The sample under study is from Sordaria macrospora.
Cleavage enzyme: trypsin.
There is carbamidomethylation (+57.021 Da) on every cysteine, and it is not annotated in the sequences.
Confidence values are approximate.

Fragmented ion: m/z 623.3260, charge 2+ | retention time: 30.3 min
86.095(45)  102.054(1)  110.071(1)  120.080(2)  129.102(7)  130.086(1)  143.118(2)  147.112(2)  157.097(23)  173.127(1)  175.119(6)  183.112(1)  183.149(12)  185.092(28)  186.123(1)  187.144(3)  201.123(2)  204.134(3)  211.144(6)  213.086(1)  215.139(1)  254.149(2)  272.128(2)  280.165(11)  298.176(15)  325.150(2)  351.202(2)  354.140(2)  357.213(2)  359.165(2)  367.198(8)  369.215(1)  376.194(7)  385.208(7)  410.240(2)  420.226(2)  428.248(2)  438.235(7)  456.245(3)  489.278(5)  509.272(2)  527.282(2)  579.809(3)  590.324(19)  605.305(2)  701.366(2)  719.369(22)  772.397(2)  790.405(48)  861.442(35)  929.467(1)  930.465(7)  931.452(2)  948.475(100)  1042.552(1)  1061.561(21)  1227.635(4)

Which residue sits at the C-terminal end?
Arginine (R).

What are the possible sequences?
- SPISAAETISNR (prob. 99%)

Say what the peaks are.
948.475 y9; 790.405 y7; 86.095 L/I immonium; 861.442 y8; 185.092 b2; 157.097 a2; 719.369 y6; 1061.561 y10; 590.324 y5; 298.176 b3; 183.149 internal-PI-CO; 280.165 b3-H2O; 367.198 b4-H2O; 438.235 b5-H2O; 376.194 y3; 930.465 y9-H2O; 385.208 b4; 175.119 y1; 211.144 internal-PI; 489.278 y4; 187.144 internal-TI-CO; 579.809 y11++; 456.245 b5; 509.272 b6-H2O; 931.452 y9-NH3; 201.123 internal-IS; 359.165 y3-NH3; 428.248 a5; 772.397 y7-H2O; 527.282 b6; 357.213 a4; 369.215 internal-PISA; 183.112 internal-IS-H2O; 102.054 E immonium; 215.139 internal-TI; 173.127 internal-IS-CO

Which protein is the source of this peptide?
DUF427 domain-containing protein (SMACR_06858, A0A8S8ZPK4), residues 86 to 97.

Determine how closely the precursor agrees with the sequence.
Error in ppm: +1.1 (calculated m/z 623.3253).

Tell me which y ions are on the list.
y1, y3, y4, y5, y6, y7, y8, y9, y10 and y11.

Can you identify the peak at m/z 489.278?
m/z 489.278, ion y4, the last 4 residues (ISNR), charge 1+.